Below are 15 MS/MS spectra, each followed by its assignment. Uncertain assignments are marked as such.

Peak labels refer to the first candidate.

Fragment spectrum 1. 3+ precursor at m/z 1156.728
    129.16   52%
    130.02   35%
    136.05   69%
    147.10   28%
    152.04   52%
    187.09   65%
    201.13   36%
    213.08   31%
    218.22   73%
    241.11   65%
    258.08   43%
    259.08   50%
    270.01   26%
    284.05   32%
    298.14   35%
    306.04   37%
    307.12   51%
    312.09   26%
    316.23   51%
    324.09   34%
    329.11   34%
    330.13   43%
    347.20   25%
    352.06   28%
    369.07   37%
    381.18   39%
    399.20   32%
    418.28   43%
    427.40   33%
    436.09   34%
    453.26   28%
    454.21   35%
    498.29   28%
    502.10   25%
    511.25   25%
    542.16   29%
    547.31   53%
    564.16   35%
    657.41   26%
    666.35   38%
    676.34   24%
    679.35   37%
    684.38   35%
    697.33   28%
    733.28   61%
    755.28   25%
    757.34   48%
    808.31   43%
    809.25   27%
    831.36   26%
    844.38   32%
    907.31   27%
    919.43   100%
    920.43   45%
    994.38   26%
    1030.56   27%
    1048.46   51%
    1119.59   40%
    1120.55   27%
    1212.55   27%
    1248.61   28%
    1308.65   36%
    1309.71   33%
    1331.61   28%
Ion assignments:
147.10 y1
218.22 y2
347.20 y3
418.28 y4
547.31 y5
676.34 y6
733.28 y7
919.43 y9
1048.46 y10
1119.59 y11
1248.61 y12
808.31 y15 2+
187.09 b2
129.16 y1-H2O
1030.56 y10-H2O
1331.61 y13-H3PO4
684.38 b12-H3PO4 2+
994.38 a8
920.43 y9 isotope
1120.55 y11 isotope
What it could be:
- EGS[+79.9663]S[+79.9663]EKDEGEQEEEEGET[+79.9663]EAEGEGEEAEAK isolated at M+1	99%
Chemical formula: C125H194N33O76P3
Calculated monoisotopic mass: 3466.1543 Da
Cleavages seen: 13 of 29
Source protein: Neurofilament medium polypeptide (Nefm, P08553)
Location: 548-577

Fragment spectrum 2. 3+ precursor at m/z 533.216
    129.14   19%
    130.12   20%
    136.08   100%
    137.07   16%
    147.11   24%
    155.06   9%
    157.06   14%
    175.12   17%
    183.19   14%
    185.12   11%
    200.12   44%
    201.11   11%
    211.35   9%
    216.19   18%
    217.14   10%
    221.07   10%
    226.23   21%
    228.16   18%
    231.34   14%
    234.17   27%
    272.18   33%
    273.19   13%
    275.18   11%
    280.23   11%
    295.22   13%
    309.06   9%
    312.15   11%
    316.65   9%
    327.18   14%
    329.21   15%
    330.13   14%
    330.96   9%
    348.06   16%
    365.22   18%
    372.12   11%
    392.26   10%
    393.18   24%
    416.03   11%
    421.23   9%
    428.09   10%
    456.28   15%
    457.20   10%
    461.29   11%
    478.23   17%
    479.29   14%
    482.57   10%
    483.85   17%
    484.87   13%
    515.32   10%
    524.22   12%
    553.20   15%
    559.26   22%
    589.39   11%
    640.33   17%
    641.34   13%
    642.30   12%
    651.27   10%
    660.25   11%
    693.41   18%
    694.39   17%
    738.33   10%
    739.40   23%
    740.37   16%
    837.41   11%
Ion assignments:
147.11 y1
234.17 y2
365.22 y3
478.23 y4
693.41 y6
129.14 y1-H2O
130.12 y1-NH3
216.19 y2-H2O
461.29 y4-NH3
393.18 b3-H3PO4
What it could be:
- S[+79.9663]RS[+79.9663]PSTESQLMSK	45%
- SRSPS[+79.9663]T[+79.9663]ESQLMSK	10%
- SRS[+79.9663]PST[+79.9663]ESQLMSK	10%
- SRS[+79.9663]PS[+79.9663]TESQLMSK	10%
- something unlisted	25%
Too few site-determining ions to place the modification firmly.

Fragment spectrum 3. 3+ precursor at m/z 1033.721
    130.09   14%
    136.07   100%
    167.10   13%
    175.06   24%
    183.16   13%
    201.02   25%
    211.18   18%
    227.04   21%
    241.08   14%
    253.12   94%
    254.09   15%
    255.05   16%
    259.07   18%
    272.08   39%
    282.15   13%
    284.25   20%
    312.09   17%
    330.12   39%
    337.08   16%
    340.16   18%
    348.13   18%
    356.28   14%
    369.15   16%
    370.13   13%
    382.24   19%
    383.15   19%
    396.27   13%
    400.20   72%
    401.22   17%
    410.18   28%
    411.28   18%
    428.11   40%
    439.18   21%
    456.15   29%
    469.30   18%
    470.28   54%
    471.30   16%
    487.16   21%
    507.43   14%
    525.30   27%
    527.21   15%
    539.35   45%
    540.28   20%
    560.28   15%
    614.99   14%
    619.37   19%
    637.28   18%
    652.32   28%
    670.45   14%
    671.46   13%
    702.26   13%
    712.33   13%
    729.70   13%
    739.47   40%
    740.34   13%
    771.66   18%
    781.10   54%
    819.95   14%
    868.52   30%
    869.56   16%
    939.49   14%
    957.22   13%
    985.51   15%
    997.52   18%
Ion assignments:
175.06 y1
272.08 y2
470.28 y4
637.28 y5
253.12 b2
400.20 b3
939.49 b8
539.35 y5-H3PO4
652.32 y6-H3PO4
997.52 y9-H3PO4
781.10 y13-H3PO4 2+
382.24 b3-H2O
739.47 b6 or y7-H3PO4
868.52 y8-H3PO4 or b7
401.22 b3 isotope
471.30 y4 isotope
540.28 y5-H3PO4 isotope
What it could be:
- DHFPIEEAEEEDTS[+79.9663]S[+79.9663]QEESIS[+79.9663]PTPR	35%
- DHFPIEEAEEEDT[+79.9663]S[+79.9663]SQEESIS[+79.9663]PTPR	20%
- DHFPIEEAEEEDT[+79.9663]SS[+79.9663]QEESIS[+79.9663]PTPR	20%
- DHFPIEEAEEEDTSS[+79.9663]QEES[+79.9663]IS[+79.9663]PTPR	5%
- something unlisted	20%
Too few site-determining ions to place the modification firmly.
Source protein: Protein TANC1 (Tanc1, Q0VGY8)
Location: 1449-1473

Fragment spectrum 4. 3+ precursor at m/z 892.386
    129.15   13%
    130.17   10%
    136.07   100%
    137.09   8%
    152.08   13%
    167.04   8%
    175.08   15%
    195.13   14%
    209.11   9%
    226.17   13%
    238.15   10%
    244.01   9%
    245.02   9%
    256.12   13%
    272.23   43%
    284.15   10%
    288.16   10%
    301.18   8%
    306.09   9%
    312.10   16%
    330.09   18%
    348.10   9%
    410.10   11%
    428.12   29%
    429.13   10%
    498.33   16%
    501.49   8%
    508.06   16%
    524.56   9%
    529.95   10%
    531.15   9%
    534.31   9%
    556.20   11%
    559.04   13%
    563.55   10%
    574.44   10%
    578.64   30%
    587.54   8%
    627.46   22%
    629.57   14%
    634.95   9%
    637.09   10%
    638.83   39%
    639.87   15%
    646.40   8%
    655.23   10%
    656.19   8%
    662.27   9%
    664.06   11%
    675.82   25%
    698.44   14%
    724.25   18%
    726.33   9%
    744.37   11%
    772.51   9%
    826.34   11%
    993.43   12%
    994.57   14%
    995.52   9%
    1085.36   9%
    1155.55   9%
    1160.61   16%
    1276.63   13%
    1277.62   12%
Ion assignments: -
What it could be: unassigned

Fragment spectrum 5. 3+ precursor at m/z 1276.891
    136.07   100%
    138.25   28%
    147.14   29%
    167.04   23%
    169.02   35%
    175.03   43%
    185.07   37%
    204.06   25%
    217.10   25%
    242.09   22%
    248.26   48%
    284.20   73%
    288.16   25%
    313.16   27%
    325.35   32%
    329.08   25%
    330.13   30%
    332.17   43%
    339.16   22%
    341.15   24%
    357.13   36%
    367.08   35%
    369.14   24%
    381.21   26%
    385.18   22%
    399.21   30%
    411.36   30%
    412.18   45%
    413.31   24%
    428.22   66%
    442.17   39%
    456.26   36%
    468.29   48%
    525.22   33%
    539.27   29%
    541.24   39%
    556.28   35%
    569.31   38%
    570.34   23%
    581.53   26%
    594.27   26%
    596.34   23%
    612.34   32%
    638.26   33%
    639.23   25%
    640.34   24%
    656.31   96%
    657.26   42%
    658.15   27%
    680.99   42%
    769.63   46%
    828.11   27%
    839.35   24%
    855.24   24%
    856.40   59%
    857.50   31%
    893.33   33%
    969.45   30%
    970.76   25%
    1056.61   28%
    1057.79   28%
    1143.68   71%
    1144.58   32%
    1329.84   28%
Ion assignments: -
What it could be: no confident match

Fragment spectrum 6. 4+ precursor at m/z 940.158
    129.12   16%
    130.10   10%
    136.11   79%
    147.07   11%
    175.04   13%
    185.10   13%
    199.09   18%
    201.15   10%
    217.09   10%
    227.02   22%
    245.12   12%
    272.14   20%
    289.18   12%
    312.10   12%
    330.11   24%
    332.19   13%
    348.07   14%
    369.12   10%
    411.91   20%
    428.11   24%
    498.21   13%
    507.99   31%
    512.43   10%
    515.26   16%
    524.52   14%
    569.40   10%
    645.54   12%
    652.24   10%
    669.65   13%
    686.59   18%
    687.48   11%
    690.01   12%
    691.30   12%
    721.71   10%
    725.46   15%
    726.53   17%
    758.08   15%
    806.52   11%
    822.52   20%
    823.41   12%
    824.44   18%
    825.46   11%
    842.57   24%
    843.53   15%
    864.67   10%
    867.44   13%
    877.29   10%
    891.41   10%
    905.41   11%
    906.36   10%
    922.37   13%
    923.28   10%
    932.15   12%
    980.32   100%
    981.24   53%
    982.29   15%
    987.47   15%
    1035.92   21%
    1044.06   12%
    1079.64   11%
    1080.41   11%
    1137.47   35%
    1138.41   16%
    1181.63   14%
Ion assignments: -
What it could be: no peptide assigned

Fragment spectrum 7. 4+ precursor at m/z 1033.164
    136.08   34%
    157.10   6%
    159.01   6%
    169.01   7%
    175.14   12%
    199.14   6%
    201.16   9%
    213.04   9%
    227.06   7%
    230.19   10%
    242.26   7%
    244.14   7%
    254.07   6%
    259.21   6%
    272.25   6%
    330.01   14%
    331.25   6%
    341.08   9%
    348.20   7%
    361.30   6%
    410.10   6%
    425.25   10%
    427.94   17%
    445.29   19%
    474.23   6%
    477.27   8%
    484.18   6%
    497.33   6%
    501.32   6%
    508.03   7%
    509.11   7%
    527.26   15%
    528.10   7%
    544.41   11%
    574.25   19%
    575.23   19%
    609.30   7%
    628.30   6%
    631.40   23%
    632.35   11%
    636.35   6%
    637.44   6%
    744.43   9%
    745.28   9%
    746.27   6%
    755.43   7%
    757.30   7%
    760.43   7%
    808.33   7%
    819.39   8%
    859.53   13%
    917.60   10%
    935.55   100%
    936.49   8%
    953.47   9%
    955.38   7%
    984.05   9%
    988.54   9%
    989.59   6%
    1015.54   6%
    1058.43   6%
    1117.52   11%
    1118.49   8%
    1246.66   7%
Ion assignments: -
What it could be: unassigned

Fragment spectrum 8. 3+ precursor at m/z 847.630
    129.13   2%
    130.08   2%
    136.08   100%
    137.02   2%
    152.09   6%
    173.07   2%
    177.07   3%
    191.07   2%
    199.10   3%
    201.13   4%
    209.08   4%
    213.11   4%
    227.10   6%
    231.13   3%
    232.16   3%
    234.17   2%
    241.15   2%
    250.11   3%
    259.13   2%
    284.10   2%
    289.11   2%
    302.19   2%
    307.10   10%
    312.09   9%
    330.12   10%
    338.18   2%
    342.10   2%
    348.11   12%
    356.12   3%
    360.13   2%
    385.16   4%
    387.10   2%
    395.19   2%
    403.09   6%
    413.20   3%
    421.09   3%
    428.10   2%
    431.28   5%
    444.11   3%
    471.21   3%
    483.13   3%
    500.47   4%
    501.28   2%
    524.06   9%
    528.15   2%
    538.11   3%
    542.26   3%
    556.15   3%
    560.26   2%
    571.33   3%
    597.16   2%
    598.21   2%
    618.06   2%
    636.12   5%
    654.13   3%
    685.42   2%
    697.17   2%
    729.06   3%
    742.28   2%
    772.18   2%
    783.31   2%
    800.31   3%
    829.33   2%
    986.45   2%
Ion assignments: -
What it could be: no confident match

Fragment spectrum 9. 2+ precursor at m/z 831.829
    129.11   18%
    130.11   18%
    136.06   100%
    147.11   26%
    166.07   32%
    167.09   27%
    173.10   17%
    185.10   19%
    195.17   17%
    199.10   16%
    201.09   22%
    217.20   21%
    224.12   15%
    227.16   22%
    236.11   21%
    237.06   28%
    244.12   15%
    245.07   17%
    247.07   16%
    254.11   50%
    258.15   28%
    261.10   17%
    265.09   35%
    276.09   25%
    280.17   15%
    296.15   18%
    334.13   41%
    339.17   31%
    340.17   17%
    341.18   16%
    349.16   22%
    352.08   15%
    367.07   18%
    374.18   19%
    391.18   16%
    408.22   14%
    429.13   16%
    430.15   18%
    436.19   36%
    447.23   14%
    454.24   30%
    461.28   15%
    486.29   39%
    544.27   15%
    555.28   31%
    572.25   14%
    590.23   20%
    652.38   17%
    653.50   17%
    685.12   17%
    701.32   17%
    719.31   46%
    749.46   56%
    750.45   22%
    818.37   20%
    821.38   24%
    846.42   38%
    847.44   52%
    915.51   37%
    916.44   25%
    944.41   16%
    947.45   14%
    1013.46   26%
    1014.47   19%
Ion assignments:
147.11 y1
276.09 y2
486.29 y4
847.44 y7
265.09 b2
352.08 b3
129.11 y1-H2O
130.11 y1-NH3
258.15 y2-H2O
555.28 y5-H3PO4
652.38 y6-H3PO4
749.46 y7-H3PO4
1013.46 y9-H3PO4
247.07 b2-H2O
254.11 b3-H3PO4
334.13 b3-H2O
447.23 b4-H2O
454.24 b5-H3PO4
237.06 a2
What it could be:
- S[+79.9663]PSLSPS[+79.9663]PPS[+79.9663]PIEK	85%
- SPS[+79.9663]LSPS[+79.9663]PPS[+79.9663]PIEK	10%
Too few site-determining ions to place the modification firmly.
Chemical formula: C63H106N15O31P3
Calculated monoisotopic mass: 1661.6392 Da
Cleavages seen: 6 of 13
Source protein: Microtubule-associated protein 1B (Map1b, P14873)
Location: 1251-1264

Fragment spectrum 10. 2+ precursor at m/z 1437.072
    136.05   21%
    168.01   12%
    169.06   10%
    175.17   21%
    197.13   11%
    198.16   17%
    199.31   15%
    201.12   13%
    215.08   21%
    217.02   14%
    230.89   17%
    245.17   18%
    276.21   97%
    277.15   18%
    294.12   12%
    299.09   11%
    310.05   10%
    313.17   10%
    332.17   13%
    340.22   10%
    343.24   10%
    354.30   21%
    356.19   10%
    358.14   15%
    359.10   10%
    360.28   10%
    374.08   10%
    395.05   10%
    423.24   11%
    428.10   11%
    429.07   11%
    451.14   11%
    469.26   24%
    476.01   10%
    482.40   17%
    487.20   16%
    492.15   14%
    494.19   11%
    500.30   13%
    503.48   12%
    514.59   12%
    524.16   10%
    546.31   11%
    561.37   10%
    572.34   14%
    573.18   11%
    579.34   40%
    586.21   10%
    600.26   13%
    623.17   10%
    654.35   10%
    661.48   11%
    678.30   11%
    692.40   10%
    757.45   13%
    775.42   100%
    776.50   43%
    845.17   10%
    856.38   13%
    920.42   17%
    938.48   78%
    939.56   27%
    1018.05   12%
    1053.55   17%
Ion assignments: -
What it could be: unknown

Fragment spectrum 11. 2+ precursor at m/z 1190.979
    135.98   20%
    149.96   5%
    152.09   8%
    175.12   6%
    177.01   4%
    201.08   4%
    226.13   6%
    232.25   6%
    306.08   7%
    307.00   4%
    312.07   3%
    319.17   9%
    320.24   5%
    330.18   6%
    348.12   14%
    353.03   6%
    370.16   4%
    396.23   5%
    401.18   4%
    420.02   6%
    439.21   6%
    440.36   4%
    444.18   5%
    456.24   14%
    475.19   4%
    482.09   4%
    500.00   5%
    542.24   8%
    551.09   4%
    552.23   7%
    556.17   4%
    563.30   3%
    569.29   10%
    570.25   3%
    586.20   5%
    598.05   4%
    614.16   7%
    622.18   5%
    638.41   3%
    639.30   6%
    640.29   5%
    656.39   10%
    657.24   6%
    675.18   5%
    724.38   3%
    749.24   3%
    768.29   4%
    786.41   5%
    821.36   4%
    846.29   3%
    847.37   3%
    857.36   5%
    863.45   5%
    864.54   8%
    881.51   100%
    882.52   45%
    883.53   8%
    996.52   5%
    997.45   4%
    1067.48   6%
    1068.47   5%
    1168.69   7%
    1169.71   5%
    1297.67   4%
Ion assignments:
175.12 y1
232.25 y2
319.17 y3
456.24 y4
569.29 y5
656.39 y6
881.51 y8
996.52 y9
1067.48 y10
1168.69 y11
1297.67 y12
201.08 b2
439.21 y4-NH3
552.23 y5-NH3
638.41 y6-H2O
639.30 y6-NH3
863.45 y8-H2O
864.54 y8-NH3
786.41 b8-H3PO4
857.36 b9-H3PO4
556.17 a5
570.25 y5 isotope
882.52 y8 isotope
997.45 y9 isotope
1068.47 y10 isotope
1169.71 y11 isotope
What it could be:
- AESES[+79.9663]DGQAEETADPQSLHSGR	60%
- AES[+79.9663]ESDGQAEETADPQSLHSGR	40%
Too few site-determining ions to place the modification firmly.
Source protein: Eukaryotic translation initiation factor 4 gamma 3 (Eif4g3, Q80XI3)
Location: 468-489

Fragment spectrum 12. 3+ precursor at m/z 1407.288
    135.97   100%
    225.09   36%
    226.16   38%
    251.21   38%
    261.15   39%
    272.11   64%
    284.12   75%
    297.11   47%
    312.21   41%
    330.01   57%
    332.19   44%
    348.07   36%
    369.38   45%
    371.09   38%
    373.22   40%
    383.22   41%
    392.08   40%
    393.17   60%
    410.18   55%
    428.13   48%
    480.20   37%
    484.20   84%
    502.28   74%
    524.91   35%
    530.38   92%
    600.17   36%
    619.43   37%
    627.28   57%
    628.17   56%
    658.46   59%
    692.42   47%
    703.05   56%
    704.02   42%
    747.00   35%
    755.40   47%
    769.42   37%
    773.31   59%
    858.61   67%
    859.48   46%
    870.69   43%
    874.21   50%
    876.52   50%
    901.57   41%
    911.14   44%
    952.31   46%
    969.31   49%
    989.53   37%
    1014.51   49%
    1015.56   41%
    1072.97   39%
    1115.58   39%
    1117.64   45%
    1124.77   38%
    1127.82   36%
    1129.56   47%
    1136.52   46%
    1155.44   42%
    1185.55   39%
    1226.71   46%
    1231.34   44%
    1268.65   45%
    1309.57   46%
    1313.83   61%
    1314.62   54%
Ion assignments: -
What it could be: no peptide assigned

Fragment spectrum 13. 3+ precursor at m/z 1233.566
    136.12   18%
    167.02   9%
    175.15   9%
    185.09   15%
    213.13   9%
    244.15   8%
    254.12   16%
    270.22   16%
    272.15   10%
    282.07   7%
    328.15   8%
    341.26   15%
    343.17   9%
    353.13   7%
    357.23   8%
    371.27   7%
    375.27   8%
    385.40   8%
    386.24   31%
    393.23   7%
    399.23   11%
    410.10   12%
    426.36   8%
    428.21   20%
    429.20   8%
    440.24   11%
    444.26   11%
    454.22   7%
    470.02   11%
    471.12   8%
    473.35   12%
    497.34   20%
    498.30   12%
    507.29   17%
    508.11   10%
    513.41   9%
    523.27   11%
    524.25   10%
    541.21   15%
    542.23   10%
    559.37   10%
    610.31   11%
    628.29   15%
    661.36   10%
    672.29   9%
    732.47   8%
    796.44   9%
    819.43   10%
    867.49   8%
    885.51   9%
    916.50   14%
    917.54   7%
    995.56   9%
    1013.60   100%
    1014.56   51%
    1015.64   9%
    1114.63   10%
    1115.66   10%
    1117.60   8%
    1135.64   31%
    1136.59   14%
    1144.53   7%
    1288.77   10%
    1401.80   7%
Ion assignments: -
What it could be: no peptide assigned

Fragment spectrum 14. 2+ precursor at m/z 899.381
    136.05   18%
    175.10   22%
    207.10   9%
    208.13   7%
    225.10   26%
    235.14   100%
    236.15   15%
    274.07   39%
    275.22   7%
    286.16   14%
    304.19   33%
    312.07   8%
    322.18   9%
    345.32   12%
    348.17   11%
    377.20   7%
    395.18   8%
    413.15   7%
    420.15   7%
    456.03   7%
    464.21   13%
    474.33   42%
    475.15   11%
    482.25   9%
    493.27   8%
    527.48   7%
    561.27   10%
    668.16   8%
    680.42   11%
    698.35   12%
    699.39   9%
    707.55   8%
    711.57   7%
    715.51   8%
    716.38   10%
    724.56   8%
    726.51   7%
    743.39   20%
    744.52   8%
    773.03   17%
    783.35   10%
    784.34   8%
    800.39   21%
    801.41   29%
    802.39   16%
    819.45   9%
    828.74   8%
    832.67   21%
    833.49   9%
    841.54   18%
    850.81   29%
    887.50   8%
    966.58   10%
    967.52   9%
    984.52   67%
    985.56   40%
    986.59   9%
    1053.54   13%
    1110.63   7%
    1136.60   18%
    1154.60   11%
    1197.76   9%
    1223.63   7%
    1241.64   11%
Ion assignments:
175.10 y1
345.32 y3
474.33 y4
743.39 y7
800.39 y8
887.50 y9
984.52 y10
235.14 b2
322.18 b3
726.51 y7-NH3
783.35 y8-NH3
1053.54 y11-H3PO4
527.48 y11-H3PO4 2+
1154.60 y12-H3PO4
1241.64 y13-H3PO4
304.19 b3-H2O
716.38 b7-H3PO4
207.10 a2
475.15 y4 isotope
744.52 y7 isotope
985.56 y10 isotope
What it could be:
- HPSHSTS[+79.9663]PSGPGDEVAR	85%
- HPSHST[+79.9663]SPSGPGDEVAR	5%
Too few site-determining ions to place the modification firmly.
Chemical formula: C70H109N24O30P
Calculated monoisotopic mass: 1796.7479 Da
Cleavages seen: 9 of 16
Source protein: Arfaptin-2 (Arfip2, Q8K221)
Location: 70-86

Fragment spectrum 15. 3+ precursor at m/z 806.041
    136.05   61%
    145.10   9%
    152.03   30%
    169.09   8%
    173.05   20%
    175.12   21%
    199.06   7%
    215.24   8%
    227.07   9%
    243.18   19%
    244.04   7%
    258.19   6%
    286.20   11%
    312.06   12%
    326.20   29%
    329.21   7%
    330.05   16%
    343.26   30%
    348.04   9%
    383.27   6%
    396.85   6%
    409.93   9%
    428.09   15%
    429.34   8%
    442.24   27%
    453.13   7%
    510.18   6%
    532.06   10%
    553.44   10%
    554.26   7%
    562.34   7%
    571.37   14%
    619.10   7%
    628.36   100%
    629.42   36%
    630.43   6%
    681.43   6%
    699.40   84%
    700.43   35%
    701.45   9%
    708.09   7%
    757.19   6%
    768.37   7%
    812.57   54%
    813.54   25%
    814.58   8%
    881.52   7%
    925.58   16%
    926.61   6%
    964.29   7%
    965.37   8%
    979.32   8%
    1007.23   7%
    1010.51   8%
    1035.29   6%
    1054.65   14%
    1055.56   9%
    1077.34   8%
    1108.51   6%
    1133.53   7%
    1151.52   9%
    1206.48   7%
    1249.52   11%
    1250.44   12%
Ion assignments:
175.12 y1
343.26 y3
442.24 y4
571.37 y5
628.36 y6
699.40 y7
812.57 y8
925.58 y9
1054.65 y10
173.05 b2
286.20 b3
383.27 b4
1249.52 b12
326.20 y3-NH3
681.43 y7-H2O
965.37 b10-H3PO4
1151.52 b12-H3PO4
145.10 a2
258.19 a3
629.42 y6 isotope
700.43 y7 isotope
813.54 y8 isotope
926.61 y9 isotope
1055.56 y10 isotope
What it could be:
- TALPT[+79.9663]S[+79.9663]GSSTGELELLAGEVPAR	25%
- TALPTSGS[+79.9663]S[+79.9663]TGELELLAGEVPAR	20%
- TALPTSGS[+79.9663]ST[+79.9663]GELELLAGEVPAR	10%
- TALPT[+79.9663]SGSS[+79.9663]TGELELLAGEVPAR	10%
- something unlisted	35%
Too few site-determining ions to place the modification firmly.

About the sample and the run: The sample analysed here came from Mus musculus. Note that the instrument was Orbitrap Fusion Lumos. Fragment tolerance: 0.5 m/z.